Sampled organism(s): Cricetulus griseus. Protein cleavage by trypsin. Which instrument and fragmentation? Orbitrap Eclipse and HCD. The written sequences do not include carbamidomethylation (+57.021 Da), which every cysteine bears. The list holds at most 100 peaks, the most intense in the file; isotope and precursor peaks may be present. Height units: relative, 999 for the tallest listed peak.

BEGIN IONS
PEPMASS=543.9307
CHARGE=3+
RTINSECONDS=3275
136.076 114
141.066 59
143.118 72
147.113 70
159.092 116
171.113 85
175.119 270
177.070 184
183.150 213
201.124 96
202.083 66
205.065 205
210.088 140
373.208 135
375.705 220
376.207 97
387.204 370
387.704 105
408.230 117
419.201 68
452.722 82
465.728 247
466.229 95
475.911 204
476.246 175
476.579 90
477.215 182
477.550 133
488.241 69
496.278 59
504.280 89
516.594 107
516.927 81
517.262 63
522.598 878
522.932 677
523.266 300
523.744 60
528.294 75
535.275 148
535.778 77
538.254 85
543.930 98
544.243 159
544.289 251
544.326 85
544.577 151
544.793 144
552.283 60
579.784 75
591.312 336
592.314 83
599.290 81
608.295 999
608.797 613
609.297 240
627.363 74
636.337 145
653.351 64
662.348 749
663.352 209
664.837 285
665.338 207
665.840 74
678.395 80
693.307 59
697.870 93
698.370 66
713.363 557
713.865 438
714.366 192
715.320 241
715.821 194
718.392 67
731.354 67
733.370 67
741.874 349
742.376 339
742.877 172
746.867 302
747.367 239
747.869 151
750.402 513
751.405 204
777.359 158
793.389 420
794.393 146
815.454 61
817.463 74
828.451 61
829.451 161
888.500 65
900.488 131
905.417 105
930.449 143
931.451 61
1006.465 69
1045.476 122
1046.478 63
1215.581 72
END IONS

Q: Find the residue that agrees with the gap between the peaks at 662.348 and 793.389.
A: The spacing comes out at 131.041. That corresponds to methionine (M), residue mass 131.040.

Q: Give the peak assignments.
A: 141.066 is b2-64, 143.118 is internal IG-28, 171.113 is internal IG, 175.119 is y1, 177.070 is a2, 201.124 is internal SI, 205.065 is b2, 419.201 is b8^2, 465.728 is y8^2, 466.229 is y8^2 M+1, 475.911 is y13^3, 476.246 is y13^3 M+1, 476.579 is y13^3 M+2, 496.278 is internal PIGLD, 504.280 is y4, 522.598 is p-64^3, 522.932 is p-64^3 M+1, 523.266 is p-64^3 M+2, 538.254 is p-17^3, 543.930 is p^3, 579.784 is y10^2, 591.312 is y5, 592.314 is y5 M+1, 599.290 is y11-18^2, 608.295 is y11^2, 608.797 is y11^2 M+1, 609.297 is y11^2 M+2, 636.337 is b7-64, 662.348 is y6, 663.352 is y6 M+1, 664.837 is y12^2, 665.338 is y12^2 M+1, 665.840 is y12^2 M+2, 713.363 is y13^2, 713.865 is y13^2 M+1, 714.366 is y13^2 M+2, 741.874 is y14^2, 742.376 is y14^2 M+1, 742.877 is y14^2 M+2, 793.389 is y7, 794.393 is y7 M+1, 930.449 is y8, 931.451 is y8 M+1, 1045.476 is y9, 1046.478 is y9 M+1, 1215.581 is y11

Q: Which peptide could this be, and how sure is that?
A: M(+15.99)GPIGLDHMASSIER, probability 0.85 / M(+15.99)GPLGLDHMASSIER, probability 0.15
The sequence fits with Ile and with Leu.